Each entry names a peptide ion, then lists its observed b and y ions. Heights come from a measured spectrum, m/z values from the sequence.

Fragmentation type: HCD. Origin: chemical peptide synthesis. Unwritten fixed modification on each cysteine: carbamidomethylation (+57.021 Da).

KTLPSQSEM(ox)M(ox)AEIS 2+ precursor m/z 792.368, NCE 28
106.050 50 y1
219.134 390 y2
230.150 90 b2
343.234 709 b3
348.177 40 y3
419.214 10 y4
440.287 30 b4
509.747 200 b9++
527.319 70 b5
566.249 20 y5
583.265 460 b10++
618.784 659 b11++
655.377 210 b6
683.305 999 b12++
713.284 30 y6
739.847 210 b13++
742.409 70 b7
842.327 10 y7
871.452 110 b8
929.359 20 y8
1018.487 150 b9
1165.523 90 b10
1236.560 120 b11
1241.502 110 y11
1365.603 270 b12

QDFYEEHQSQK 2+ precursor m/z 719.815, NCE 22
147.113 150 y1
244.093 300 b2
275.171 60 y2
362.203 250 y3
391.161 290 b3
443.207 20 y7++
490.262 230 y4
524.738 100 y8++
554.225 90 b4
598.273 999 y9++
627.321 340 y5
646.763 70 b10++
655.786 190 y10++
683.267 100 b5
756.363 340 y6
812.310 80 b6
885.406 350 y7
949.369 110 b7
1048.469 320 y8
1077.427 80 b8
1164.459 70 b9
1195.538 250 y9
1292.518 70 b10
1310.565 30 y10

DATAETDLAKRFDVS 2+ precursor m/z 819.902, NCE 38
106.050 33 y1
187.071 999 b2
205.118 65 y2
288.119 884 b3
359.156 180 b4
488.199 65 b5
525.783 82 y9++
576.306 98 y10++
623.315 442 y5
640.828 49 y11++
676.346 49 y12++
751.410 410 y6
822.447 655 y7
935.531 982 y8
1050.558 573 y9
1151.605 835 y10
1280.648 524 y11
1351.685 393 y12

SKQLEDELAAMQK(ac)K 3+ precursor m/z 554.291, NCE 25
147.113 60 y1
216.134 60 b2
288.662 130 y4++
317.218 100 y2
324.181 200 y5++
344.193 10 b3
359.699 200 y6++
415.698 100 b7++
416.241 60 y7++
445.277 250 y3
457.277 50 b4
472.240 160 b8++
480.763 10 y8++
507.759 130 b9++
543.277 60 b10++
576.317 649 y4
586.320 60 b5
647.354 999 y5
701.346 120 b6
718.392 829 y6
757.880 20 b13++
830.389 539 b7
831.476 50 y7
943.473 360 b8
1014.510 170 b9
1085.547 120 b10

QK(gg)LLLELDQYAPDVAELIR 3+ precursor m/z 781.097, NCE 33
175.119 70 y1
288.203 30 y2
371.204 20 b2
401.287 40 y3
420.253 20 b6++
456.761 220 y8++
476.795 20 b7++
484.288 30 b3
492.280 20 y9++
530.330 40 y4
534.308 50 b8++
597.372 20 b4
598.338 40 b9++
601.367 130 y5
700.435 180 y6
710.456 40 b5
815.462 130 y7
839.499 130 b6
912.515 999 y8
952.583 40 b7
983.552 350 y9
1067.609 60 b8
1146.615 130 y10
1195.668 70 b9
1389.701 20 y12

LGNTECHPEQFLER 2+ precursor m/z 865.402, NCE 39
171.113 60 b2
175.119 450 y1
285.156 60 b3
304.162 60 y2
386.203 20 b4
417.246 60 y3
564.314 90 y4
692.373 180 y5
812.336 20 b7
821.415 80 y6
918.468 999 y7
1055.527 160 y8
1215.557 120 y9
1344.600 20 y10
1445.648 20 y11